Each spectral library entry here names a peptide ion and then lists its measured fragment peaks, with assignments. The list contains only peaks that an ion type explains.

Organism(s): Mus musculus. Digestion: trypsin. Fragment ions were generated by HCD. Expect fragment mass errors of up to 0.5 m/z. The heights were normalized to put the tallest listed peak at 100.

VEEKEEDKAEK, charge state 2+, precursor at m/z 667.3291
129.14	38	y1-H2O
147.21	26	y1
201.18	45	a2
229.11	48	b2
258.13	20	y2-H2O
276.13	16	y2
347.18	25	y3
358.10	13	b3
475.25	36	y4
476.20	14	y4 M+1
488.92	36	y8++
553.46	100	y9++
590.33	14	y5
594.43	21	b10++
597.24	9	b5-H2O
615.27	12	b5
617.99	79	y10++
658.42	79	p-H2O++
702.28	10	y6-NH3
719.28	21	y6
720.28	8	y6 M+1
830.33	20	y7-H2O
848.31	57	y7
849.36	23	y7 M+1
859.33	22	b7
860.29	7	b7 M+1
959.41	12	y8-NH3 or a8
976.55	14	y8
Confidence in the match: high

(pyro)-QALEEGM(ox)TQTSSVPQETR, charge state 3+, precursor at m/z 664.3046
175.14	3	y1
259.14	6	y2-NH3
268.21	6	a3
276.20	9	y2
296.19	14	b3
315.90	45	y5++
397.25	3	a4
405.23	4	y3
425.27	11	b4
533.28	6	y4
537.21	8	b5-NH3
538.26	3	b5-NH3 M+1
554.26	4	b5
611.26	7	b6
630.39	100	y5
631.34	35	y5 M+1
729.37	8	y6
758.30	5	b7
816.35	27	y7
817.37	9	y7 M+1
859.32	3	b8
903.43	12	y8
904.44	7	y8 M+1
1004.48	3	y9
Confidence in the match: high

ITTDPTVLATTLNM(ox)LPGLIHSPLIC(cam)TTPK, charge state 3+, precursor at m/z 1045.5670
147.18	58	y1
187.21	77	a2
197.18	29	b2-H2O
215.17	88	b2
226.26	17	y2-H2O
244.22	86	y2
298.23	83	b3-H2O
345.20	22	y3
413.19	38	b4-H2O
431.24	61	b4
577.41	27	y10++
606.22	42	y5
611.32	19	b6-H2O
629.32	21	b6
710.38	44	b7-H2O
711.43	18	b7-H2O M+1
719.38	17	y6
728.38	48	b7
729.36	20	b7 M+1
767.66	100	y14++
897.64	20	y16++
902.47	25	y25+++
929.52	67	y8
930.53	36	y8 M+1
954.70	27	y17++
1016.52	19	y9
1204.59	32	y22++
1353.08	24	y25++
1533.86	45	y14
Confidence in the match: high

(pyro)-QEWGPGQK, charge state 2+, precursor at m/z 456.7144
129.13	20	y1-H2O
147.13	23	y1
159.14	99	Imm-W
213.13	12	a2
215.19	8	y4++
241.13	11	b2
257.14	8	y2-H2O
258.16	13	y2-NH3
275.14	9	y2
332.19	9	y3
336.91	15	y6++
412.26	9	y4-NH3
427.16	17	b3
429.25	52	y4
430.26	12	y4 M+1
447.75	11	p-H2O++
469.24	18	y5-NH3
484.21	14	b4
486.23	100	y5
487.25	23	y5 M+1
672.29	19	y6
766.35	9	b7
Confidence in the match: high

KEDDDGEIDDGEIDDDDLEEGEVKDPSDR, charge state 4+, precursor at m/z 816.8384
175.14	14	y1
187.10	13	b3++
302.19	11	b5++
474.20	83	y4
475.21	28	y4 M+1
642.29	13	b6-H2O
717.33	12	y6
789.23	46	b7
790.24	22	b7 M+1
802.46	23	y14++
902.39	19	b8
903.47	12	b8 M+1
917.67	100	y16++
1002.44	16	y9
Confidence in the match: high